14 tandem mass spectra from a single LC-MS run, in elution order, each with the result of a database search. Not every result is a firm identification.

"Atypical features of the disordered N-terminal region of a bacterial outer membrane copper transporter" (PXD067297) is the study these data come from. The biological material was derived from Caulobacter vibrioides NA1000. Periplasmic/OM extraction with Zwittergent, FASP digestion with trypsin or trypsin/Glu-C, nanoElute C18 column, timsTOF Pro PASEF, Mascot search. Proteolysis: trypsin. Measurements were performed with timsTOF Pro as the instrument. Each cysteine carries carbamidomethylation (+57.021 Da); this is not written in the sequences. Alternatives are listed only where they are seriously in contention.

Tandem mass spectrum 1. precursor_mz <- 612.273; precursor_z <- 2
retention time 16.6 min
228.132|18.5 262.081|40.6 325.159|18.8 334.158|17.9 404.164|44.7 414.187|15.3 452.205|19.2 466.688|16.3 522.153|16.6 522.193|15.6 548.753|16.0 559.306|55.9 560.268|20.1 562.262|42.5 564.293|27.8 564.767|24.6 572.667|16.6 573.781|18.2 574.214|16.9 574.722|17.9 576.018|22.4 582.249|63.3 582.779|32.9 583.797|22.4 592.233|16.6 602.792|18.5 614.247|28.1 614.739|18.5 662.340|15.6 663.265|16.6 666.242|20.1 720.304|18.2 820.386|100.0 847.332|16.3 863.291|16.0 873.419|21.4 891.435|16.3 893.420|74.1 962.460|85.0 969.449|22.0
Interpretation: TCAACTVTDPK
Conf.: weak, 55%
Alternatives: none
Ion assignments:
* 559.306 = y5
* 820.386 = y7
* 891.435 = y8
* 962.460 = y9
* 262.081 = b2
* 404.164 = b4
* 873.419 = y8-H2O
* 847.332 = b8-H2O

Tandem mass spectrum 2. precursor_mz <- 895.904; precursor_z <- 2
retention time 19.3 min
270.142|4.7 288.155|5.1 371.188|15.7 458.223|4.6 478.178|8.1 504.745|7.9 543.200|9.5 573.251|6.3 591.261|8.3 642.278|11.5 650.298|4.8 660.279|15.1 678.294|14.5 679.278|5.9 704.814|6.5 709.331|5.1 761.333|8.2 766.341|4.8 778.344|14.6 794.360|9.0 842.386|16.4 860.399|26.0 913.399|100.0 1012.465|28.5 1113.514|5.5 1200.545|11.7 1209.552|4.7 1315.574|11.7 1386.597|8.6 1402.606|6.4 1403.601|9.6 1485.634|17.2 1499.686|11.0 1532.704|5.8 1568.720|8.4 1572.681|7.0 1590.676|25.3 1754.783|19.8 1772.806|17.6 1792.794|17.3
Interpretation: SISTSDSTVPHTGGTASGE
Conf.: very strong, 99%
Alternatives: none
Matched intensity: 67%
Cleavage: one end was not made by the enzyme
Ion assignments:
* 913.399 = y10
* 1012.465 = y11
* 1113.514 = y12
* 1200.545 = y13
* 1315.574 = y14
* 1402.606 = y15
* 1590.676 = y17
* 288.155 = b3
* 591.261 = b6
* 678.294 = b7
* 1499.686 = b16
* 1485.634 = y16-H2O
* 1572.681 = y17-H2O
* 270.142 = b3-H2O
* 371.188 = b4-H2O
* 458.223 = b5-H2O
* 573.251 = b6-H2O
* 660.279 = b7-H2O
* 761.333 = b8-H2O
* 860.399 = b9-H2O
* 1568.720 = b17-H2O
* 650.298 = a7
* 1403.601 = y15 isotope

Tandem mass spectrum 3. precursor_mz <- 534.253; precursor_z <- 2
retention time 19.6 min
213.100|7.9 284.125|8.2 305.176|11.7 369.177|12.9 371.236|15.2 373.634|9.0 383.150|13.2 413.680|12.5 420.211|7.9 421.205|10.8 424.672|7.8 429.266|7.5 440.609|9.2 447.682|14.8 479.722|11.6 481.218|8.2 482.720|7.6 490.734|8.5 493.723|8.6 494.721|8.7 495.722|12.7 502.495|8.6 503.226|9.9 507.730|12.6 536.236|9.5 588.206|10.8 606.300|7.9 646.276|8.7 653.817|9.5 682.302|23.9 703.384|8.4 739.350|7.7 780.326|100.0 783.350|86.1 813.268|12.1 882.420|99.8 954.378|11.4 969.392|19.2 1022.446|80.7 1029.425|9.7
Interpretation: GQVTFDDGTK
Conf.: very strong, 99%
Alternatives: none
Matched intensity: 32%
Cleavage: one end was not made by the enzyme
Ion assignments:
* 305.176 = y3
* 420.211 = y4
* 682.302 = y6
* 783.350 = y7
* 882.420 = y8
* 369.177 = b4-NH3

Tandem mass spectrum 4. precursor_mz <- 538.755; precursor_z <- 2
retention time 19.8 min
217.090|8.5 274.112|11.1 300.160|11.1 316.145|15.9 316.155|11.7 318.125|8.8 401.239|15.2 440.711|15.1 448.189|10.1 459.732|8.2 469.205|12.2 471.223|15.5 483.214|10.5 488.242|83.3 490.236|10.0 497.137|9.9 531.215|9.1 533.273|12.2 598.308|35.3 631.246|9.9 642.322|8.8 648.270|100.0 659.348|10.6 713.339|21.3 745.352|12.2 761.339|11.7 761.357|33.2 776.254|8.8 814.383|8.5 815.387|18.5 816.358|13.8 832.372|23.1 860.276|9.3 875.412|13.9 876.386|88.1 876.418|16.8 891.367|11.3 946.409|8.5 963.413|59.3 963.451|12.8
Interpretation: ISDLCPSRE
Conf.: very strong, 99%
Alternatives: none
Matched intensity: 49%
Cleavage: one end was not made by the enzyme
Ion assignments:
* 488.242 = y4
* 648.270 = y5
* 761.357 = y6
* 876.386 = y7
* 963.413 = y8
* 316.155 = b3
* 471.223 = y4-NH3
* 631.246 = y5-NH3

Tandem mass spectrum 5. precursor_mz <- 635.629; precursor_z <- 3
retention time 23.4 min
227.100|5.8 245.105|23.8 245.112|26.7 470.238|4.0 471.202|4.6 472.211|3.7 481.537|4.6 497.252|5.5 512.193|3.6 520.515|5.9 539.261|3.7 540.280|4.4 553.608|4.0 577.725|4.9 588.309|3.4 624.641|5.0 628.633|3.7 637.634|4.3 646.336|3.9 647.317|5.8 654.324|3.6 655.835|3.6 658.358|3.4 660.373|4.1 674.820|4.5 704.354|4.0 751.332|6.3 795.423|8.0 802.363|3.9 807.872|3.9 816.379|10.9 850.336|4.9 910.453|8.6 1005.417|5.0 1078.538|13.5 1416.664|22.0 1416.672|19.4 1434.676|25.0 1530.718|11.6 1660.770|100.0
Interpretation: RGPYALHDPAPDGSPEPE
Conf.: strong, 90%
Alternatives: none
Matched intensity: 56%
Cleavage: one end was not made by the enzyme
Ion assignments:
* 245.112 = y2
* 471.202 = y4
* 658.358 = b6
* 795.423 = b7
* 910.453 = b8
* 1078.538 = b10
* 588.309 = b11++
* 1434.676 = b14
* 1660.770 = b16
* 227.100 = y2-H2O
* 1416.664 = b14-H2O

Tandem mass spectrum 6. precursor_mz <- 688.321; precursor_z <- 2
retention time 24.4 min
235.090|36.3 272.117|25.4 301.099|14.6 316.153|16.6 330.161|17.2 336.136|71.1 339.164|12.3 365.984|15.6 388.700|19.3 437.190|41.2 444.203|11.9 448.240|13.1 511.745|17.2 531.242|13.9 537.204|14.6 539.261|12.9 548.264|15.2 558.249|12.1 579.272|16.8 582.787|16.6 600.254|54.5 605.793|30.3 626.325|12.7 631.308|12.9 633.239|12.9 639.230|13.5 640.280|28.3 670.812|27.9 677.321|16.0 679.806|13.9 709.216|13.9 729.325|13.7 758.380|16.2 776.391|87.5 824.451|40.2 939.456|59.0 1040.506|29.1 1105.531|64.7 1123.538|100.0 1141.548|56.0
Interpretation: KGFDTQVYTTSE
Conf.: strong, 85%
Alternatives: none
Matched intensity: 61%
Cleavage: one end was not made by the enzyme
Ion assignments:
* 235.090 = y2
* 336.136 = y3
* 437.190 = y4
* 600.254 = y5
* 677.321 = b6
* 339.164 = b6++
* 776.391 = b7
* 388.700 = b7++
* 939.456 = b8
* 1040.506 = b9
* 1141.548 = b10
* 330.161 = b6-H2O++
* 758.380 = b7-H2O
* 511.745 = b9-H2O++
* 1123.538 = b10-H2O
* 605.793 = b11-H2O++
* 679.806 = precursor-NH3++

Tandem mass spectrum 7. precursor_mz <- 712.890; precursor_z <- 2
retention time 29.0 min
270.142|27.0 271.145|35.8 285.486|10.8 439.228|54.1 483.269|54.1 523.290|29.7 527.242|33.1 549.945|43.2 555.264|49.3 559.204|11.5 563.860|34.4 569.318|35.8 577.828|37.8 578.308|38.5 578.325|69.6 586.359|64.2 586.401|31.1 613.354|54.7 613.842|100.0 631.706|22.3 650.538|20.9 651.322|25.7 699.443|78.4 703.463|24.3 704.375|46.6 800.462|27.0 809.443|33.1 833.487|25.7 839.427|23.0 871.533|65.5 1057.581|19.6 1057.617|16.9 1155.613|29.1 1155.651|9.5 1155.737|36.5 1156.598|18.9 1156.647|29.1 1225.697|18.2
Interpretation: AQAPDAATIPASALK
Conf.: strong, 90%
Alternatives: none
Matched intensity: 35%
Cleavage: one end was not made by the enzyme
Ion assignments:
* 586.359 = y6
* 699.443 = y7
* 871.533 = y9
* 1057.581 = y11
* 577.828 = y12++
* 1225.697 = y13
* 613.354 = y13++
* 271.145 = b3
* 839.427 = b9
* 569.318 = y12-NH3++
* 704.375 = precursor-NH3++

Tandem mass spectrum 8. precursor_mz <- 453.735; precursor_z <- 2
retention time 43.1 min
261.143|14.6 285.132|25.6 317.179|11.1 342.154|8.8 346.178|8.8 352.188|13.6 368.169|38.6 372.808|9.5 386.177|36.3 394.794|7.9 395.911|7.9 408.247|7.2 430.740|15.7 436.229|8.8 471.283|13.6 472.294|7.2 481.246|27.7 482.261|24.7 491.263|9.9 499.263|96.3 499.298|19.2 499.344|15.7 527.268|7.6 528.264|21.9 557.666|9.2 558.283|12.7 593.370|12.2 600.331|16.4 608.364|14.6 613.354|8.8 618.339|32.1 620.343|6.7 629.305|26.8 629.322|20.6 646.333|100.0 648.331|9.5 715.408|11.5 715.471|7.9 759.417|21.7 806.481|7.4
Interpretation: FHTLFLE
Conf.: strong, 95%
Alternatives: none
Matched intensity: 51%
Cleavage: one end was not made by the enzyme
Ion assignments:
* 261.143 = y2
* 285.132 = b2
* 386.177 = b3
* 499.263 = b4
* 646.333 = b5
* 759.417 = b6
* 368.169 = b3-H2O
* 481.246 = b4-H2O
* 618.339 = a5

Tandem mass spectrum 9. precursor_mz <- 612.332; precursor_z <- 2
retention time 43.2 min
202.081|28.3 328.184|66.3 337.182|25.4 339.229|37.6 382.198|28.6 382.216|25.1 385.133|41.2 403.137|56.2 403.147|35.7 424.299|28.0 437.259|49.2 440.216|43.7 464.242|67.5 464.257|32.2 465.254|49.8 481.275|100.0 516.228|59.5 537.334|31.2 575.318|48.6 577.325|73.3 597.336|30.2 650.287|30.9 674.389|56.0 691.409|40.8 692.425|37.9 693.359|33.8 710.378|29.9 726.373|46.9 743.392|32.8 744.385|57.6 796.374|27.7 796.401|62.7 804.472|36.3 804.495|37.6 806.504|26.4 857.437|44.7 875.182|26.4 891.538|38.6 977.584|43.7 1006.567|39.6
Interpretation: VGPLNPILSNAE
Conf.: strong, 85%
Alternatives: none
Matched intensity: 31%
Cleavage: one end was not made by the enzyme
Ion assignments:
* 743.392 = y7
* 857.437 = y8
* 481.275 = b5
* 691.409 = b7
* 804.495 = b8
* 891.538 = b9
* 403.147 = y4-NH3
* 516.228 = y5-NH3
* 726.373 = y7-NH3
* 464.257 = b5-NH3
* 674.389 = b7-NH3

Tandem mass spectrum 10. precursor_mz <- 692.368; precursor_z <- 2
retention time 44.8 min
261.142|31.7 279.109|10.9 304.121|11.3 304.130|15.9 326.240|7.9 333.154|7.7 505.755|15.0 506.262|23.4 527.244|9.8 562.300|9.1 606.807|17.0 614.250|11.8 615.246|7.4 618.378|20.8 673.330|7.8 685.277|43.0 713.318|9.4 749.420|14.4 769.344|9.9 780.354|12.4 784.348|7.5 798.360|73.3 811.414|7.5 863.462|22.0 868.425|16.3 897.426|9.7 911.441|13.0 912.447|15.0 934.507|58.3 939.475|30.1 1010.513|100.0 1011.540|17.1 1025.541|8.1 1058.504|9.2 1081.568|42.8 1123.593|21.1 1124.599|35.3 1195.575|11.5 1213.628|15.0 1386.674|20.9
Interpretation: LIVPDDASGAAIIE
Conf.: strong, 85%
Alternatives: none
Matched intensity: 27%
Cleavage: one end was not made by the enzyme
Ion assignments:
* 261.142 = y2
* 1058.504 = y11
* 326.240 = b3
* 811.414 = b8
* 868.425 = b9
* 939.475 = b10
* 1010.513 = b11
* 1123.593 = b12

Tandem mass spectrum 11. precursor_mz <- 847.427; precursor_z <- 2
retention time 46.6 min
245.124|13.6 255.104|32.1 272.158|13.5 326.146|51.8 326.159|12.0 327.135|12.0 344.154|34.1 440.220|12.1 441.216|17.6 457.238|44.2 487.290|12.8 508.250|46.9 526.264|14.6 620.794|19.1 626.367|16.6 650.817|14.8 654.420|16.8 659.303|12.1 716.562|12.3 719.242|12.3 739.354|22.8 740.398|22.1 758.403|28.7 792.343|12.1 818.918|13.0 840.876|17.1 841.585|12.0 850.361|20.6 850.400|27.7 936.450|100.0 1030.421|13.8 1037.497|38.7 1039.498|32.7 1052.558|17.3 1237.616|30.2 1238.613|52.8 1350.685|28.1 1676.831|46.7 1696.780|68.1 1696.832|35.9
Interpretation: NASAISLTPTLMTDMK
Conf.: strong, 90%
Alternatives: none
Matched intensity: 48%
Cleavage: one end was not made by the enzyme
Ion assignments:
* 936.450 = y8
* 1037.497 = y9
* 1237.616 = y11
* 1350.685 = y12
* 344.154 = b4
* 457.238 = b5
* 758.403 = b8
* 255.104 = b3-H2O
* 326.146 = b4-H2O
* 327.135 = b4-NH3
* 440.220 = b5-NH3
* 526.264 = b6-H2O
* 740.398 = b8-H2O
* 1052.558 = b11-NH3
* 245.124 = a3
* 272.158 = SAI internal
* 659.303 = PTLMTD internal

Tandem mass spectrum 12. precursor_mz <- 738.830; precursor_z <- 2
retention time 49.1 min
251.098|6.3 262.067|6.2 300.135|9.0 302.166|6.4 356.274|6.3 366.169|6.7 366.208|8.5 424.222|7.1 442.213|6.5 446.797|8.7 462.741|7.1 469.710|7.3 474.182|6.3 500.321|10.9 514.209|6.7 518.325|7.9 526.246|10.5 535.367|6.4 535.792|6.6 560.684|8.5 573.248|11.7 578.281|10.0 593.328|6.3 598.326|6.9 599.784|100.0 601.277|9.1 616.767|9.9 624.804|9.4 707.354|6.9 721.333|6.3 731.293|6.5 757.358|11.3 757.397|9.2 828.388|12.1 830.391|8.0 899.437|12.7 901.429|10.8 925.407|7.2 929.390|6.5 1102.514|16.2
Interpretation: YDPAMAAMLDHLE
Conf.: strong, 85%
Alternatives: none
Matched intensity: 40%
Cleavage: one end was not made by the enzyme
Ion assignments:
* 757.358 = y6
* 828.388 = y7
* 899.437 = y8
* 599.784 = y11++
* 251.098 = a2
* 300.135 = PAM internal
* 442.213 = PAMAA internal
* 573.248 = PAMAAM internal

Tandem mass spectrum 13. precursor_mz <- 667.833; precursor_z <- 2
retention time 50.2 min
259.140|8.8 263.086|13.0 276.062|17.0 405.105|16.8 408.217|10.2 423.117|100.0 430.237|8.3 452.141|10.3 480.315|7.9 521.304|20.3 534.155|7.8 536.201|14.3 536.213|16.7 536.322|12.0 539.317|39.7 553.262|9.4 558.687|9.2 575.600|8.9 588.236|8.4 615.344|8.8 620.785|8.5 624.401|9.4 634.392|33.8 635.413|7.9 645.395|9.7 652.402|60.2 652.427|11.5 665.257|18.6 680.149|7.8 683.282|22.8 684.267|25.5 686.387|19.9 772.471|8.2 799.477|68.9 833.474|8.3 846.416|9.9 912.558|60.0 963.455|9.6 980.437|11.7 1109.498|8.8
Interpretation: LIAGPTVFICDE
Conf.: strong, 90%
Alternatives: none
Matched intensity: 56%
Cleavage: one end was not made by the enzyme
Ion assignments:
* 263.086 = y2
* 423.117 = y3
* 536.201 = y4
* 980.437 = y8
* 652.402 = b7
* 799.477 = b8
* 912.558 = b9
* 405.105 = y3-H2O
* 665.257 = y5-H2O
* 634.392 = b7-H2O
* 276.062 = CD internal
* 536.213 = FICD internal

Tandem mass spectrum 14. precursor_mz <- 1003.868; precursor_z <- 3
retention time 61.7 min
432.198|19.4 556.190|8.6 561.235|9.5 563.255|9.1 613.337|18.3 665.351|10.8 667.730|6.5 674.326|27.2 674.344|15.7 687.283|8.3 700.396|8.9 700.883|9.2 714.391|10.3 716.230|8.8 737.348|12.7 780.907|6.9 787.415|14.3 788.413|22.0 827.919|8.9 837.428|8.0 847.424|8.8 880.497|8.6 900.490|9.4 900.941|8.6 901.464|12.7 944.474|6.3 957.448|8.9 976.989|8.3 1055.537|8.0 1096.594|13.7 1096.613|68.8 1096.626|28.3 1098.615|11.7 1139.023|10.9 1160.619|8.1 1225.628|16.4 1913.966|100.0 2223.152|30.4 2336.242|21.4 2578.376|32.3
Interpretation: VVYGGLFHIAGIAEEDLEPVLLIECPR
Conf.: strong, 90%
Alternatives: none
Matched intensity: 60%
Cleavage: one end was not made by the enzyme
Ion assignments:
* 432.198 = y3
* 561.235 = y4
* 674.326 = y5
* 787.415 = y6
* 900.490 = y7
* 1096.613 = y9
* 613.337 = y10++
* 976.989 = y17++
* 714.391 = b14++
* 1913.966 = b18
* 1055.537 = b20++
* 2223.152 = b21
* 2336.242 = b22
* 2578.376 = b24
* 847.424 = y14-H2O++
* 1096.594 = b11-H2O